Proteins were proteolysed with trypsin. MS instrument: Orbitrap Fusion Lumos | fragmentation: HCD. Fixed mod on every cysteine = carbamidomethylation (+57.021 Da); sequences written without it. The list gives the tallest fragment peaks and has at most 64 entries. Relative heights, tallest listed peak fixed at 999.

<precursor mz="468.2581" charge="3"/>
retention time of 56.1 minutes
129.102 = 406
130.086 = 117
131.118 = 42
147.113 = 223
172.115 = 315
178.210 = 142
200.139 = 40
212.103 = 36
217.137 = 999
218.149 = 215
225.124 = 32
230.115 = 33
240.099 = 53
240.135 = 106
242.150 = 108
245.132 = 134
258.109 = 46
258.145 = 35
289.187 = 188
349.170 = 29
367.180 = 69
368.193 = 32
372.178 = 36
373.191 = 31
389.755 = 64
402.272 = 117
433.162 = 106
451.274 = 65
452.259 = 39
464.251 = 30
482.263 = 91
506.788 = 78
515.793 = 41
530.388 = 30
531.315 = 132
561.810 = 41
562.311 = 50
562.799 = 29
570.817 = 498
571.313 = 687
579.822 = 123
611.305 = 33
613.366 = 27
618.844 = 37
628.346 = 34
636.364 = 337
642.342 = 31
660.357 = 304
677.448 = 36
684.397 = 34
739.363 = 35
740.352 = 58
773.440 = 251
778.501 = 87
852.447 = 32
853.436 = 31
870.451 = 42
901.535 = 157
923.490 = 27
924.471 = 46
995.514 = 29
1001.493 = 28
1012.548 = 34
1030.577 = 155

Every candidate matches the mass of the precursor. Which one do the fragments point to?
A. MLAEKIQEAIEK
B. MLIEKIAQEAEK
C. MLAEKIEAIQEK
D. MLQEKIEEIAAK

D, that is, MLQEKIEEIAAK.

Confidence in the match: high
Labelled peaks: 129.102 = y1-H2O, 130.086 = y1-NH3, 147.113 = y1, 200.139 = y2-H2O, 217.137 = a2, 218.149 = y2, 230.115 = int(QE-CO), 240.099 = int(QE-H2O), 240.135 = int(EK-H2O), 242.150 = int(LQ), 245.132 = b2, 258.109 = int(QE), 258.145 = int(EK), 289.187 = y3, 372.178 = int(IEE), 373.191 = b3, 402.272 = y4, 451.274 = y8++, 506.788 = y9-H2O++, 515.793 = y9++, 531.315 = y5, 570.817 = y10-H2O++, 571.313 = y10-NH3++, 579.822 = y10++, 636.364 = y11++, 642.342 = y6-H2O, 660.357 = y6, 773.440 = y7, 901.535 = y8, 1001.493 = b8, 1030.577 = y9